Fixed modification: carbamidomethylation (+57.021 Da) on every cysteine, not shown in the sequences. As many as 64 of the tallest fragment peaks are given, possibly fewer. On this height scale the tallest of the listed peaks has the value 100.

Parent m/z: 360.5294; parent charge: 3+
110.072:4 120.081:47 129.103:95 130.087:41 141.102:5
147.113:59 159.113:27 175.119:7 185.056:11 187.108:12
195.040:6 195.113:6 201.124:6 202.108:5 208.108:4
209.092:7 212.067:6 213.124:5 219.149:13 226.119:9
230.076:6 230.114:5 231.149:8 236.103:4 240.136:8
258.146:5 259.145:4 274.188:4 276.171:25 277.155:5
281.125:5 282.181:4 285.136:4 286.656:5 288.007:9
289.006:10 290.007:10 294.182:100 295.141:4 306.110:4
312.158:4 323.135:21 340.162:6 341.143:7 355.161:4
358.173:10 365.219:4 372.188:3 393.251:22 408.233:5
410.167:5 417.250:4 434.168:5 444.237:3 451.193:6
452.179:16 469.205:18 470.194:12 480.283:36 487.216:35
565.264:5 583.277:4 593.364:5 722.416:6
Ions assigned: 147.113 is y1 +K | 294.182 is y2 +F | 393.251 is y3 +V | 480.283 is y4 +S | 593.364 is y5 +L | 722.416 is y6 +E | 230.076 is b2 +DN | 358.173 is b3 +K | 487.216 is b4 +E | 129.103 is y1-H2O | 130.087 is y1-NH3 | 276.171 is y2-H2O | 277.155 is y2-NH3 | 212.067 is b2-H2O | 340.162 is b3-H2O | 341.143 is b3-NH3 | 469.205 is b4-H2O | 470.194 is b4-NH3 | 583.277 is b5-NH3 | 159.113 is int(SV-CO) | 187.108 is int(SV) | 201.124 is int(LS) | 240.136 is int(KE-H2O) | 258.146 is int(KE) | 372.188 is int(NKE) | 120.081 is imm F
Assignment: DNKELSVFK (99%)
PTMs: none
Formula: C48H78N12O16
Calculated mass: 1078.5659 Da
Share of listed intensity explained: 71%
Bond coverage: 7 of 8
Protein: Fc receptor-like protein 2 (FCRL2, Q96LA5)
Residues: 54-62
Protein's organism: Homo sapiens
Measured neutral mass: 1078.566 Da
Residues the ladder does not order: D1-N2

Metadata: The biological source of the sample is Homo sapiens. Protein cleavage by trypsin. The technique used to fragment the peptides was HCD.